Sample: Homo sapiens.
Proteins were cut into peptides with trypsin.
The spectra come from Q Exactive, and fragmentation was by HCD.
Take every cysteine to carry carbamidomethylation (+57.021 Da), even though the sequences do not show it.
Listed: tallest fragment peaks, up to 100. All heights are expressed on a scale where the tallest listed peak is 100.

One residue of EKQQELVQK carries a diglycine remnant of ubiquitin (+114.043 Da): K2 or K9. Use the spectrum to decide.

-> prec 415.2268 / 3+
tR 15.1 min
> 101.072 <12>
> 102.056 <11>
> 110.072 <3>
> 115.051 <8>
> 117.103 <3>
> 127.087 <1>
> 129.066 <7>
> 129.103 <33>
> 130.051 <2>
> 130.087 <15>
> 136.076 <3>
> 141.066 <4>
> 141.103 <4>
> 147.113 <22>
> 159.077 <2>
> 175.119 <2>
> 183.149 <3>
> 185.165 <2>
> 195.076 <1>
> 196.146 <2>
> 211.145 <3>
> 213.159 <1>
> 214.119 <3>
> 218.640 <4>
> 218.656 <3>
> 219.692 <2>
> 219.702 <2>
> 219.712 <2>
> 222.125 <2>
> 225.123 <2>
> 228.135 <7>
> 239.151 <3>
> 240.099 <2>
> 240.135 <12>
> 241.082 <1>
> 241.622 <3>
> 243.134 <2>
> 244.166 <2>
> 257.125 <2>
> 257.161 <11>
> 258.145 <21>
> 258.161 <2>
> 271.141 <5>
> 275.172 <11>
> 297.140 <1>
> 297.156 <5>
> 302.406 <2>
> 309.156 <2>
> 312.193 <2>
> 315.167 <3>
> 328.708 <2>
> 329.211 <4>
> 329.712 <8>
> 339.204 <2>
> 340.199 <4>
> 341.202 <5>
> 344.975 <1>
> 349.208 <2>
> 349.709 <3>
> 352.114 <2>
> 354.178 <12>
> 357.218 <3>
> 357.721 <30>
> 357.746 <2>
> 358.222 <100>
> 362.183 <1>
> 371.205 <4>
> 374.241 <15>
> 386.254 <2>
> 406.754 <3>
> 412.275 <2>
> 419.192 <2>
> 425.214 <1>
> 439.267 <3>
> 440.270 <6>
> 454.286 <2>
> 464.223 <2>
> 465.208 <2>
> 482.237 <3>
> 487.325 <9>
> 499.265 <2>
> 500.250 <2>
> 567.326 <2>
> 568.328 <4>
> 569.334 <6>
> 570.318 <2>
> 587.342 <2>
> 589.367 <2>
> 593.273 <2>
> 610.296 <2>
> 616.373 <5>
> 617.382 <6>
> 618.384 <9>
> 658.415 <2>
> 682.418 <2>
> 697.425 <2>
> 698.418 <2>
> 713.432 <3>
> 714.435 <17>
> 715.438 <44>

A modification at K2 accounts for y1 at 147.113, y2 at 275.172 and y3 at 374.241, whereas one at K9 does not. The modified residue is K2: EK(+114.04)QQELVQK.

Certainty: secure
Fragment ions: immonium Q at 101.072, a1 at 102.056, y1-H2O at 129.103, y1-NH3 at 130.087, y1 at 147.113, b3-H2O²⁺ at 241.622, y4²⁺ at 244.166, y2-H2O at 257.161, y2-NH3 at 258.145, y2 at 275.172, b2-H2O at 354.178, y3-NH3 at 357.218, y3 at 374.241, b3-H2O at 482.237, y4 at 487.325, int(K(+114.04)QQ) at 499.265, b3 at 500.250, b4-H2O at 610.296, y5 at 616.373